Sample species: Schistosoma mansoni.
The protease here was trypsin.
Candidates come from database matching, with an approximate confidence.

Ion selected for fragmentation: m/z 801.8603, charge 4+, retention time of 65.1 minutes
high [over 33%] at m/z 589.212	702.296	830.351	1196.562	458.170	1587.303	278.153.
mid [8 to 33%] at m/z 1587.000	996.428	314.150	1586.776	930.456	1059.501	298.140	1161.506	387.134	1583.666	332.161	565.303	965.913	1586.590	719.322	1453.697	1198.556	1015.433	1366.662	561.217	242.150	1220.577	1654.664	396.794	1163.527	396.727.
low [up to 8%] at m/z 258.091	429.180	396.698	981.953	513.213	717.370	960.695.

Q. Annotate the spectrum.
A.
- y2, 278.153
- y5, 565.303
- y8, 930.456
- y9, 1059.501
- y10, 1196.562
- y12, 1366.662
- y13, 1453.697
- y17++, 965.913
- b2, 258.091
- b3, 387.134
- b4, 458.170
- b5, 589.212
- b6, 702.296
- b7, 830.351
- b10, 1161.506
- b9-H2O, 996.428
- a5, 561.217
- int LQ, 242.150
- int PEA, 298.140
- int PSF-H2O, 314.150
- int PSF, 332.161
- int PEAM, 429.180

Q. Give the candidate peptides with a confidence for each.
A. C(+57.02)PEAMLQPSFLGMEC(+57.02)SGIHETTYSSIMK (confidence 0.99)

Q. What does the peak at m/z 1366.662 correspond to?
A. Ion: y12. m/z: 1366.662. Corresponds to the last 12 residues (GIHETTYSSIMK), charge 1+.

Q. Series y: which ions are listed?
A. y2, y5, y8, y9, y10, y12, y13 and y17.

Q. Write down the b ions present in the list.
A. b2, b3, b4, b5, b6, b7 and b10.